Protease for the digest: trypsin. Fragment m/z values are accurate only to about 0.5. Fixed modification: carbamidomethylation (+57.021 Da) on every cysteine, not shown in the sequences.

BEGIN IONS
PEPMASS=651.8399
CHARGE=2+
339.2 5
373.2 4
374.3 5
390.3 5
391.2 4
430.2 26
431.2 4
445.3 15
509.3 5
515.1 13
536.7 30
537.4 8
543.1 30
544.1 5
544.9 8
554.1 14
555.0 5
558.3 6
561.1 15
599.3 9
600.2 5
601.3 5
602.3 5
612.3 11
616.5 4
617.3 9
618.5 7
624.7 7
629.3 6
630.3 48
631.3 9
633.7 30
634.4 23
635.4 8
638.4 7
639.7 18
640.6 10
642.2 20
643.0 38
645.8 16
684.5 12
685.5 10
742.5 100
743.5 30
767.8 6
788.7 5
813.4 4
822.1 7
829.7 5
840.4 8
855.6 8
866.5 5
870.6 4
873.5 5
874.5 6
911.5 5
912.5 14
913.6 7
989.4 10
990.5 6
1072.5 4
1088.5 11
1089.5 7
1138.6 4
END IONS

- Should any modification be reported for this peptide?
  Negative.

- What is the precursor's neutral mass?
  With 1.00728 as the proton mass, (m/z − 1.00728) × 2 = 1301.665 Da.

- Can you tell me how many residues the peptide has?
  A total of 12 residues.

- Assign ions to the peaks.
  y3 +NIK at 374.3 | y4 +A at 445.3 | y5 +I at 558.3 | y7 +SP at 742.5 | y8 +L at 855.6 | y9 +G at 912.5 | y10 +C at 1072.5 | y10(2+) at 536.7 | b5 at 561.1 | y6-NH3 at 638.4 | b3-H2O at 373.2 | b4-H2O at 430.2 | b5-H2O at 543.1 | b6-H2O at 630.3 | b8-H2O at 840.4 | b9-H2O at 911.5 | b11-H2O at 1138.6 | p-H2O(2+) at 643.0 | b4-H2O 13C at 431.2 | b5-H2O 13C at 544.1 | b6-H2O 13C at 631.3 | y7 13C at 743.5 | y9 13C at 913.6

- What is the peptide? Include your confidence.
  {"ETCGLSPIANIK": "firm"}